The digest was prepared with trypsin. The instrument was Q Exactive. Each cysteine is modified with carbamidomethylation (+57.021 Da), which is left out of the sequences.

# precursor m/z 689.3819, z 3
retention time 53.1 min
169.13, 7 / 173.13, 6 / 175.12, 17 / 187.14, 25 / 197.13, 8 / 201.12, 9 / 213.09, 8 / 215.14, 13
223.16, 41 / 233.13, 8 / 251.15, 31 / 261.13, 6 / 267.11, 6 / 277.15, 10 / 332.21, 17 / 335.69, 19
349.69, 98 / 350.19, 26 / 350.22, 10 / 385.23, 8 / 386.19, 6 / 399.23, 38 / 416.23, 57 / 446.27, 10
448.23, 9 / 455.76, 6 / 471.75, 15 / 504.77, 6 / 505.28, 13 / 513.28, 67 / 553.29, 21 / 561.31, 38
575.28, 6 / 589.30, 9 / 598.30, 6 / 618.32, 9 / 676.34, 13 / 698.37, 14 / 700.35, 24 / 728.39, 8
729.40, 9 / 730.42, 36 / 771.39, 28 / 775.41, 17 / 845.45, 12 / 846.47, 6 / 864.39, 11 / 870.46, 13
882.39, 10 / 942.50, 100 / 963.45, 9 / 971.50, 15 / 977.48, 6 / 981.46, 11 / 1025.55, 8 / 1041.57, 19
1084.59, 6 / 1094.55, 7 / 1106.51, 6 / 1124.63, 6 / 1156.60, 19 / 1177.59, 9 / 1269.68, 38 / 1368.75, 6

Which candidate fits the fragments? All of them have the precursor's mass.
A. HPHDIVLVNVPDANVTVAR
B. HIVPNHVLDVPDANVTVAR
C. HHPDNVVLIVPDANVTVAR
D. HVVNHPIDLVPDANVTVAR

B; HIVPNHVLDVPDANVTVAR.

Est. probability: 90%
Fragment matches:
- 942.50: y9
- 349.69: b6^2
- 513.28: b9^2
- 223.16: a2
- 561.31: b5
- 399.23: b7^2
- 1269.68: y12
- 730.42: y7
- 251.15: b2
- 1041.57: y10
- 1156.60: y11
- 175.12: y1
- 332.21: b3-18
- 471.75: y9^2
- 698.37: b6
- 676.34: PNHVLD internal
- 845.45: y8
- 446.27: y4
- 448.23: VPNH internal
- 201.12: VT internal
- 1025.55: b9
- 213.09: PD internal
- 197.13: VP internal
- 169.13: VP-28 internal
- 504.77: b9-17^2
- 1368.75: y13
- 455.76: b8^2
- 1124.63: b10
- 173.13: VT-28 internal